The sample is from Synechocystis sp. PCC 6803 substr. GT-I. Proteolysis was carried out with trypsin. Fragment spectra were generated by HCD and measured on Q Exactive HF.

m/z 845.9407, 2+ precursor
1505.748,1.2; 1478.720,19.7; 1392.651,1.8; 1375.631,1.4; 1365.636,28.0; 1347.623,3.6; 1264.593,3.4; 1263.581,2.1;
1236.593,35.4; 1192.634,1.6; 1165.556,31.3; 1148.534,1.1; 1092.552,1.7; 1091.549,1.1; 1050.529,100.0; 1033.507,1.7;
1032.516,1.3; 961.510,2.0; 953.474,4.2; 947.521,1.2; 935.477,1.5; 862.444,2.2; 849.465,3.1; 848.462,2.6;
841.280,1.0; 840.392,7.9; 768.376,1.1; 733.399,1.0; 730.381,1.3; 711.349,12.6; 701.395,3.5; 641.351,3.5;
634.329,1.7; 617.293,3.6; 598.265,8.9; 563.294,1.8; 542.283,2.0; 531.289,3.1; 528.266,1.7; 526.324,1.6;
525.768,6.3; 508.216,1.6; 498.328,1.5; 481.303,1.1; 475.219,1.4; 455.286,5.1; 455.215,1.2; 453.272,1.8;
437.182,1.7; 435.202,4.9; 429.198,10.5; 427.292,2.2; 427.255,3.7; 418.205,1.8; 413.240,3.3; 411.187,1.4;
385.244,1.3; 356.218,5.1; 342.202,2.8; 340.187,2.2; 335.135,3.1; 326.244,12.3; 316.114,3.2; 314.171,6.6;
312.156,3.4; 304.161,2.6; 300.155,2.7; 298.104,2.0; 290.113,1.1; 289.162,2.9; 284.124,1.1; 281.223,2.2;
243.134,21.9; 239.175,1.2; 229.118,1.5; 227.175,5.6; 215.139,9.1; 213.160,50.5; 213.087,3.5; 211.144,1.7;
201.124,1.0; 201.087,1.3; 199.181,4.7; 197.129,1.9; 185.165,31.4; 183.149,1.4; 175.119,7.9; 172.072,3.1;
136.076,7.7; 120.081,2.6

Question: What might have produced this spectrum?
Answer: VLLEADPLELYMER
Estimated confidence: 99%
Other possibilities: none in contention

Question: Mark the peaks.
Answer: 175.12 = y1, 304.16 = y2, 435.20 = y3, 598.27 = y4, 711.35 = y5, 840.39 = y6, 953.47 = y7, 1050.53 = y8, 525.77 = y8 2+, 1165.56 = y9, 1236.59 = y10, 1365.64 = y11, 1478.72 = y12, 213.16 = b2, 326.24 = b3, 455.29 = b4, 526.32 = b5, 641.35 = b6, 1032.52 = y8-H2O, 1033.51 = y8-NH3, 1148.53 = y9-NH3, 1347.62 = y11-H2O, 185.17 = a2, 427.29 = a4, 498.33 = a5, 183.15 = internal PL-CO, 199.18 = internal LL-CO, 201.09 = internal EA, 211.14 = internal PL, 213.09 = internal DP, 215.14 = internal LE-CO, 227.18 = internal LL, 243.13 = internal LE, 284.12 = internal ADP, 298.10 = internal EAD-H2O, 314.17 = internal LEA, 316.11 = internal EAD, 340.19 = internal PLE, 356.22 = internal LLE, 427.26 = internal LLEA, 429.20 = internal LEAD, 453.27 = internal PLEL, 455.22 = internal DPLE, 136.08 = imm(Y)
Likely interfering peptide: GNYFAPDVYLQGDNEFGLLENR (3+), giving 172.07 = b2, 289.16 = y2, 335.14 = b3, 418.21 = y3, 531.29 = y4, 701.40 = y6, 848.46 = y7, 1091.55 = y9